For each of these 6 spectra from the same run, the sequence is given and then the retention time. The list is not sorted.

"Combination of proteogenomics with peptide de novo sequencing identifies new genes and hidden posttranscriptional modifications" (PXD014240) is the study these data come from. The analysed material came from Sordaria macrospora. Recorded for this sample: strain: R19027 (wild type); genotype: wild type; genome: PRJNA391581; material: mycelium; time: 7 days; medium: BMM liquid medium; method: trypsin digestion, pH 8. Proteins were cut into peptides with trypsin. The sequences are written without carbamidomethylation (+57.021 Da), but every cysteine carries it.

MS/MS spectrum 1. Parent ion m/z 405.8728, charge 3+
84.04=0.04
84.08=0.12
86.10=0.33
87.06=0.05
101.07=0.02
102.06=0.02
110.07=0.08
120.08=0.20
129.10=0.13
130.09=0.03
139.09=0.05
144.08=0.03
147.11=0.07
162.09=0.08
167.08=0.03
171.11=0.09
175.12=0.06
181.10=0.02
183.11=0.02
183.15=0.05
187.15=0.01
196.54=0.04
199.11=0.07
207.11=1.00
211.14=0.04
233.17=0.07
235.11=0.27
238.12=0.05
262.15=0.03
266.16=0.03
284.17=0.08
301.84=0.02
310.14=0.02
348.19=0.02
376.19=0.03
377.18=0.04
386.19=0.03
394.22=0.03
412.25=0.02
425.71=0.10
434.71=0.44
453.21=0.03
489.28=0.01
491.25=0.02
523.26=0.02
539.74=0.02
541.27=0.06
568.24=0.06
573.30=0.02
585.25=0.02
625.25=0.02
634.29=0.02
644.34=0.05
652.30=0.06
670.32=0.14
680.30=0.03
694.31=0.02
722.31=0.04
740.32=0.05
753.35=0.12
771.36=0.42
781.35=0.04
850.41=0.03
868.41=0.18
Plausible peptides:
#1 SFLPTEEQHK: 99%
Interpreted peaks: immonium E-H2O = 84.04, immonium K-NH3 = 84.08, immonium L/I = 86.10, immonium Q = 101.07, immonium E = 102.06, immonium H = 110.07, immonium F = 120.08, y1-H2O = 129.10, y1-NH3 = 130.09, y1 = 147.11, internal PT-CO = 171.11, internal PT-H2O = 181.10, internal LP-CO = 183.15, internal PT = 199.11, a2 = 207.11, internal LP = 211.14, b2 = 235.11, y2-H2O = 266.16, y2 = 284.17, b3 = 348.19, y6-H2O++ = 377.18, y6++ = 386.19, y3-H2O = 394.22, y7-H2O++ = 425.71, y7++ = 434.71, y8++ = 491.25, y4-H2O = 523.26, y4 = 541.27, internal PTEEQ = 585.25, y5-H2O = 652.30, y5 = 670.32, internal PTEEQH = 722.31, y6-H2O = 753.35, y6 = 771.36, y7-H2O = 850.41, y7 = 868.41
RT: 18.2 min

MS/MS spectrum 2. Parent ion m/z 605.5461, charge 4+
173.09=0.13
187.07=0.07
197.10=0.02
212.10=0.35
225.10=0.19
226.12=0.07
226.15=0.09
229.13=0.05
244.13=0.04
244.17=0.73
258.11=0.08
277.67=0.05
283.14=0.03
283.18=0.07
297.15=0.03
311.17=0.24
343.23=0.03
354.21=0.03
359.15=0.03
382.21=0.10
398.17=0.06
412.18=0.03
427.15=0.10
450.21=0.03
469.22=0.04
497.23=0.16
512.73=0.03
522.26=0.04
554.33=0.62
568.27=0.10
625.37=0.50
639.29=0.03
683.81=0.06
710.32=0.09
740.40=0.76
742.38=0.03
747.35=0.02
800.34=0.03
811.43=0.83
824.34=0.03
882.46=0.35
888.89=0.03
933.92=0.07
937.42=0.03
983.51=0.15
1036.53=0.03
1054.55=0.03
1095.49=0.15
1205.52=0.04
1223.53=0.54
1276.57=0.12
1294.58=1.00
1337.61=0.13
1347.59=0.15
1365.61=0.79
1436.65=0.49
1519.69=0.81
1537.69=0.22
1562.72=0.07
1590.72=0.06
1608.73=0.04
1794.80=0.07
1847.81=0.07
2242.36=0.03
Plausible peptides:
#1 HSSDKGSTHSAQAAATAADAPNVPK: 99%
Interpreted peaks: internal AT = 173.09, internal AD = 187.07, a2 = 197.10, internal PN = 212.10, b2 = 225.10, y2-H2O = 226.15, y2 = 244.17, internal AAD = 258.11, y5++ = 277.67, internal APN = 283.14, internal PNV = 311.17, y3 = 343.23, internal TAAD = 359.15, internal APNV = 382.21, internal DAPN = 398.17, b4 = 427.15, b9++ = 469.22, b10++ = 512.73, y5 = 554.33, y6 = 625.37, b13-NH3++ = 639.29, b15-NH3++ = 710.32, y7 = 740.40, b8 = 800.34, y8 = 811.43, y9 = 882.46, b19-H2O++ = 888.89, b9 = 937.42, y10 = 983.51, y11-H2O = 1036.53, y11 = 1054.55, b11 = 1095.49, b12-H2O = 1205.52, b12 = 1223.53, b13-H2O = 1276.57, b13 = 1294.58, a14 = 1337.61, b14-H2O = 1347.59, b14 = 1365.61, b15 = 1436.65, b16-H2O = 1519.69, b16 = 1537.69, b17-H2O = 1590.72, b17 = 1608.73, b19 = 1794.80, b20-H2O = 1847.81
RT: 11.1 min

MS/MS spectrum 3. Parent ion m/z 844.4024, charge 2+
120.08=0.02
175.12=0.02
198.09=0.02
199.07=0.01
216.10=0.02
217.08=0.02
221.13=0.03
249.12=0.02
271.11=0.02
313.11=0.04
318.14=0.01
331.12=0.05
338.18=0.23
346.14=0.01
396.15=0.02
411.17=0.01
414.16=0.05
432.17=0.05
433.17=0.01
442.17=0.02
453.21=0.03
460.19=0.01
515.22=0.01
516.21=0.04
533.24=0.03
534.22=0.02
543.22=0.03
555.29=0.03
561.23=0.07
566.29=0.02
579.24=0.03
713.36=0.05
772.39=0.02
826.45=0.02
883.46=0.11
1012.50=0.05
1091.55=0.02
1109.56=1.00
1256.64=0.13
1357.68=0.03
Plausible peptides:
#1 GGTDTFPEGLFIDYR: 99%
Interpreted peaks: immonium F = 120.08, y1 = 175.12, b3-H2O = 198.09, internal TD-H2O = 199.07, b3 = 216.10, internal TD = 217.08, internal TF-CO = 221.13, internal TF = 249.12, b4-H2O = 313.11, b4 = 331.12, y2 = 338.18, b5-H2O = 414.16, b5 = 432.17, y3 = 453.21, y9++ = 555.29, b6-H2O = 561.23, y4 = 566.29, b6 = 579.24, y5 = 713.36, y6 = 826.45, y7 = 883.46, y8 = 1012.50, y9-H2O = 1091.55, y9 = 1109.56, y10 = 1256.64, y11 = 1357.68
RT: 79.8 min

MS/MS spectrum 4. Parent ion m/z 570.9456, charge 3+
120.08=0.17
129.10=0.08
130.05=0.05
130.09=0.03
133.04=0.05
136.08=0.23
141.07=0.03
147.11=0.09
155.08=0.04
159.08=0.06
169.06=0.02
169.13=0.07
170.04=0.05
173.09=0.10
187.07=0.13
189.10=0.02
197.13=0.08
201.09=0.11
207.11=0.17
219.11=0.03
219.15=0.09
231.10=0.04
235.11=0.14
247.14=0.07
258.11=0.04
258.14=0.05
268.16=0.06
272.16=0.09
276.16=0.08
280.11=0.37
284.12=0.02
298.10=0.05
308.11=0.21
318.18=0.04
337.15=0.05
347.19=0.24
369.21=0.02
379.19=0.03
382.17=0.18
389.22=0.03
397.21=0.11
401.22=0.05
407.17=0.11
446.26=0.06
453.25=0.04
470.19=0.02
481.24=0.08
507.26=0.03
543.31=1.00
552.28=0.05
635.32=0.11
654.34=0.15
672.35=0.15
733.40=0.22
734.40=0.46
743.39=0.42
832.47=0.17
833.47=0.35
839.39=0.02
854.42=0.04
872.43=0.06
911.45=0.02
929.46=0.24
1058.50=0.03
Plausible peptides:
#1 YAFVATEGEAEPVAEK: 99%
Interpreted peaks: immonium F = 120.08, y1-H2O = 129.10, y1-NH3 = 130.09, immonium Y = 136.08, y1 = 147.11, internal AT-H2O = 155.08, internal EG-CO = 159.08, internal EG-H2O = 169.06, internal PV-CO = 169.13, internal AT = 173.09, internal EG = 187.07, internal PV = 197.13, internal EA = 201.09, a2 = 207.11, internal AF = 219.11, internal FV-CO = 219.15, internal TE = 231.10, b2 = 235.11, internal FV = 247.14, internal GEA = 258.11, y2-H2O = 258.14, internal PVA = 268.16, y5++ = 272.16, y2 = 276.16, internal AFV = 318.18, y3 = 347.19, b3 = 382.17, internal AFVA = 389.22, internal AEPV = 397.21, y4 = 446.26, b4 = 481.24, y5 = 543.31, b5 = 552.28, b6-H2O = 635.32, y6-H2O = 654.34, y6 = 672.35, y7 = 743.39, b8 = 839.39, y8-H2O = 854.42, y8 = 872.43, y9-H2O = 911.45, y9 = 929.46, y10 = 1058.50
RT: 44.6 min

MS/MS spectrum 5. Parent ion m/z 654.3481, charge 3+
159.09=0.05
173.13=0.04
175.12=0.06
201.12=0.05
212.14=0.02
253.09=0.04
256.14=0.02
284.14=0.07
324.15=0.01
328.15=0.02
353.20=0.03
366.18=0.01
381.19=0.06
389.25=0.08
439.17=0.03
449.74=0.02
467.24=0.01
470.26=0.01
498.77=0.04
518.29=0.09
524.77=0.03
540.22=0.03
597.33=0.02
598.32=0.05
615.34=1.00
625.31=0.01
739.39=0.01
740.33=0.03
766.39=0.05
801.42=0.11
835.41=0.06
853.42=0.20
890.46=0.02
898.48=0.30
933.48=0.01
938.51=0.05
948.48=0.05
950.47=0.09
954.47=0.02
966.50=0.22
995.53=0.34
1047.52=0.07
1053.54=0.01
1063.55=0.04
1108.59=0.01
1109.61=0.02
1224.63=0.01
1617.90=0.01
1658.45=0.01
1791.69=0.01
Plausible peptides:
#1 LSLTWHDLPPWPETIR: 99%
Interpreted peaks: immonium W = 159.09, a2 = 173.13, y1 = 175.12, b2 = 201.12, internal HD = 253.09, internal PW-CO = 256.14, internal PW = 284.14, internal WH = 324.15, internal PET = 328.15, internal HDL = 366.18, internal PPW = 381.19, y3 = 389.25, internal WHD = 439.17, y7++ = 449.74, y4 = 518.29, internal TWHD = 540.22, y5-H2O = 597.33, y5-NH3 = 598.32, y5 = 615.34, y6 = 801.42, b7-H2O = 835.41, b7 = 853.42, y7 = 898.48, a8 = 938.51, b8-H2O = 948.48, b8 = 966.50, y8 = 995.53, b9 = 1063.55
RT: 79.8 min

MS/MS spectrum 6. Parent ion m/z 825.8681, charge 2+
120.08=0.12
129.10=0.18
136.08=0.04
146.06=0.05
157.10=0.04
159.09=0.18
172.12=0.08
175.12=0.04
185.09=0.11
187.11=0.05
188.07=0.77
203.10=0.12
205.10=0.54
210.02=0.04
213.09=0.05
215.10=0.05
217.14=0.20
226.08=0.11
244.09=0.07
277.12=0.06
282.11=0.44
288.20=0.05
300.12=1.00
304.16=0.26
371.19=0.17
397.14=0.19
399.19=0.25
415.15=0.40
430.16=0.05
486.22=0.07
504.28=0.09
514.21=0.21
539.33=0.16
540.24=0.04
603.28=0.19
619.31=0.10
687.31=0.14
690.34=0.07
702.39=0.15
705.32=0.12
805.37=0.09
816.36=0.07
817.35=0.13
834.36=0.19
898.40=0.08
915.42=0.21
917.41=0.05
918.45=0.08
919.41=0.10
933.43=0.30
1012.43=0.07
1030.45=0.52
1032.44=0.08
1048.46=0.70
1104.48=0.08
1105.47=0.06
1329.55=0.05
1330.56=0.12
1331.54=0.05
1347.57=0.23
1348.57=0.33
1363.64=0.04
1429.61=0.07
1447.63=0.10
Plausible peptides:
#1 ENGEKFEVDPSDVW: 99%
Interpreted peaks: immonium F = 120.08, internal PS-CO = 157.10, immonium W = 159.09, internal PS = 185.09, internal VD-CO = 187.11, y1 = 205.10, internal DP = 213.09, internal VD = 215.10, b2-H2O = 226.08, b2 = 244.09, internal FE = 277.12, internal DPS-H2O = 282.11, internal DPS = 300.12, y2 = 304.16, internal VDPS = 399.19, internal DPSD = 415.15, b4 = 430.16, internal KFEV = 504.28, b5-H2O = 540.24, y5 = 603.28, b6-H2O = 687.31, b6 = 705.32, b7-H2O = 816.36, parent-NH3++ = 817.35, b7 = 834.36, b8-H2O = 915.42, b8 = 933.43, b9-H2O = 1030.45, b9 = 1048.46, b12-H2O = 1329.55, b12 = 1347.57, b12 isotope = 1348.57, b13-NH3 = 1429.61
RT: 64.2 min